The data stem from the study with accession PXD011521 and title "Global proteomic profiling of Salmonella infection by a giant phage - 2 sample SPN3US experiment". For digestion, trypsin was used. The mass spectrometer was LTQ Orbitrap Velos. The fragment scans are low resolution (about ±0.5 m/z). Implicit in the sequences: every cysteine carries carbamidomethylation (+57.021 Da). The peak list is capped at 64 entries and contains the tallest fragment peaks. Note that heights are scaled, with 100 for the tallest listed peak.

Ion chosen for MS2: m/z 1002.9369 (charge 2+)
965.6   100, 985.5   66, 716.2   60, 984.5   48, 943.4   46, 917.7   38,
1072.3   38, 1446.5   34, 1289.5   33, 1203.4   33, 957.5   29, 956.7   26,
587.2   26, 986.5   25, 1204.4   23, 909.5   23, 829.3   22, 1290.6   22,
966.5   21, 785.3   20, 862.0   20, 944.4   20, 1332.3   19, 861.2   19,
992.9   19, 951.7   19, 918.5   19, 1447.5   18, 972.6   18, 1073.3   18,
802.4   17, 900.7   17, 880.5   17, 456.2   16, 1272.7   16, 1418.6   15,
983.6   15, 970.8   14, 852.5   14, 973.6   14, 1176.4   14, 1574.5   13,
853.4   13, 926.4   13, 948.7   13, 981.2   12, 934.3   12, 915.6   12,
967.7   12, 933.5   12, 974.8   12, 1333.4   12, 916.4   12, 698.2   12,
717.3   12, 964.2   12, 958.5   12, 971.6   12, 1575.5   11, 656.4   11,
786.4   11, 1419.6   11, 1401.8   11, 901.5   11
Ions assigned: 456.2 y4; 587.2 y5; 716.2 y6; 829.3 y7; 943.4 y8; 1072.3 y9; 1203.4 y10; 1446.5 y12; 1574.5 y13; 917.7 y15(2+); 802.4 b7; 933.5 b8; 1176.4 b10; 1289.5 b11; 1418.6 b12; 965.6 b16(2+); 698.2 y6-18; 656.4 b6-17; 785.3 b7-17; 717.3 y6 M+1; 786.4 b7-17 M+1; 944.4 y8 M+1; 1073.3 y9 M+1; 1204.4 y10 M+1; 1290.6 b11 M+1; 1419.6 b12 M+1; 1447.5 y12 M+1; 1575.5 y13 M+1
Leading candidate: AVLFQNEMENLEMHNEG
Probability: 99%
Lower-ranked matches: none close
Molecular formula: C84H129N23O30S2; Calculated monoisotopic mass: 2003.8717 Da; Backbone bonds with an ion: 11 of 16; Residues the ladder does not order: A1-V2, L3-F4, N6-E7, H14-E16